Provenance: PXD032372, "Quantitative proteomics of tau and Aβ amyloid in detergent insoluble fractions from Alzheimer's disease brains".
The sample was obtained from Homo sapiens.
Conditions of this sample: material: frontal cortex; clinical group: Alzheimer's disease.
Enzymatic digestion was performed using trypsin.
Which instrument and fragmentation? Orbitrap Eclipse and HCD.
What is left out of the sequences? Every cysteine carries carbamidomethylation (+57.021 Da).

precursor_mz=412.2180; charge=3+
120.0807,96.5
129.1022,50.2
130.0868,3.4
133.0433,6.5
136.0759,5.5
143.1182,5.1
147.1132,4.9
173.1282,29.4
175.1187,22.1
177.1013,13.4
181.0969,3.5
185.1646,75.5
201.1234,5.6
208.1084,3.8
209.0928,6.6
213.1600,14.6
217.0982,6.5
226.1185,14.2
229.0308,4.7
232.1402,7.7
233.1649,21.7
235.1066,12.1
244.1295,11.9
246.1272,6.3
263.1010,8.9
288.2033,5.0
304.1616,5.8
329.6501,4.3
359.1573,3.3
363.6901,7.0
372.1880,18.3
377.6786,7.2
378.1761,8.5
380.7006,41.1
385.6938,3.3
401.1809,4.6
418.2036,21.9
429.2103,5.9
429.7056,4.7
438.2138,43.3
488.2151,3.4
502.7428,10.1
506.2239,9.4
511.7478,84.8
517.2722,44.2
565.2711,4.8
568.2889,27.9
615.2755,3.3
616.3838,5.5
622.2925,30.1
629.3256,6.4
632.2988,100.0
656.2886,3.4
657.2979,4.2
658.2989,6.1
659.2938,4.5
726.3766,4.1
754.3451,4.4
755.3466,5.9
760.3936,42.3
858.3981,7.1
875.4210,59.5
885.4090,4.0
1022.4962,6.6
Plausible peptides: {"VLFDKDVNER": "confident"}
PTMs: none | Elemental formula: C54H87N15O18 | From protein: Signal transducer and activator of transcription 1-alpha/beta (STAT1, P42224) | Organism: Homo sapiens
Labelled peaks: 120.08 -> imm F, 175.12 -> y(1), 185.16 -> a(2), 213.16 -> b(2), 235.11 -> int(FD-CO), 244.13 -> int(DK), 263.10 -> int(FD), 304.16 -> y(2), 359.16 -> int(DKD), 372.19 -> y(6)-NH3²⁺, 380.70 -> y(6)²⁺, 401.18 -> y(3)-NH3, 418.20 -> y(3), 429.21 -> y(7)-H2O²⁺, 438.21 -> y(7)²⁺, 502.74 -> y(8)-H2O²⁺, 506.22 -> int(FDKD), 511.75 -> y(8)²⁺, 517.27 -> y(4), 568.29 -> y(9)²⁺, 615.28 -> y(5)-NH3, 632.30 -> y(5), 760.39 -> y(6), 858.40 -> y(7)-NH3, 875.42 -> y(7), 1022.50 -> y(8)